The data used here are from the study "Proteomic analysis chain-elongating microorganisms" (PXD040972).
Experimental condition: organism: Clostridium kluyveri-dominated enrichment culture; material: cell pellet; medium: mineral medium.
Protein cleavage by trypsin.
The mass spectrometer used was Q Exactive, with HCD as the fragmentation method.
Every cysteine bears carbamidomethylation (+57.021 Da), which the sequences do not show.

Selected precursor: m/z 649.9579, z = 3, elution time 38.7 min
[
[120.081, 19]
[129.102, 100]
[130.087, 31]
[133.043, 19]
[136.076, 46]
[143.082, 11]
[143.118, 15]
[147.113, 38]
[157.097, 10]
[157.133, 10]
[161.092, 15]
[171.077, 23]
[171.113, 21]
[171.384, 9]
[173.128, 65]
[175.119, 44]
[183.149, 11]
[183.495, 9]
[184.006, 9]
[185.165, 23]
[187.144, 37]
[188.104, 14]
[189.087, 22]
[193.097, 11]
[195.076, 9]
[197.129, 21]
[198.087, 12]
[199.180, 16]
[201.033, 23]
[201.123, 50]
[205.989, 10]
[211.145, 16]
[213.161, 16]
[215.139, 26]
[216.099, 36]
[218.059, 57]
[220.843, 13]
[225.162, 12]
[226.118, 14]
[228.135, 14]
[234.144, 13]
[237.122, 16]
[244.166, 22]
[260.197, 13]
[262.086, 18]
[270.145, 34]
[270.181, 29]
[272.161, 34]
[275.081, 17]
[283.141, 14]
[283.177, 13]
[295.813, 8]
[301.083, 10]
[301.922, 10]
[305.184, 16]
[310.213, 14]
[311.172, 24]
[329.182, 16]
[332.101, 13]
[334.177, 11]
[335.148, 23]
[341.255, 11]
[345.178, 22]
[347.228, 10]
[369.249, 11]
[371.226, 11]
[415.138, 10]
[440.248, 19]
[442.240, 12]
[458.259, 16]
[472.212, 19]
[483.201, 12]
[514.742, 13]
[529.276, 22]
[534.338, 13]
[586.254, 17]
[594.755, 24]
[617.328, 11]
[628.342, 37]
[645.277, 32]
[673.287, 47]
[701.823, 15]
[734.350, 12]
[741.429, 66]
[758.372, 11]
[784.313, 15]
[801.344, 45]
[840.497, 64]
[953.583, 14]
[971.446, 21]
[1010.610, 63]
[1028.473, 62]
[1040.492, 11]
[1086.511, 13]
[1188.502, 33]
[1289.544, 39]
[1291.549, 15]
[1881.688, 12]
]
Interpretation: GCNTLITCGGIQSNHCR (secure)
Elemental formula: C75H126N28O27S3; Calculated monoisotopic mass: 1946.8509 Da; Error: +0.5 ppm; Intensity explained: 29%; Observed mass: 1946.852 Da; Residues whose order the peaks leave open: G1-C2, G10-I11
Peaks accounted for: y9 at 1028.473, b2 at 218.059, y5 at 673.287, y6 at 801.344, y1 at 175.119, y11 at 1289.544, y10 at 1188.502, y11^2 at 645.277, internal-NTL-H2O at 311.172, y10^2 at 594.755, y2 at 335.148, y8 at 971.446, C(cam) immonium at 133.043, y3 at 472.212, y4 at 586.254, internal-CGG at 275.081, internal-NTL at 329.182, y12^2 at 701.823, y6-NH3 at 784.313, internal-GGI at 228.135, b3 at 332.101, y9^2 at 514.742, y13^2 at 758.372, b4-H2O at 415.138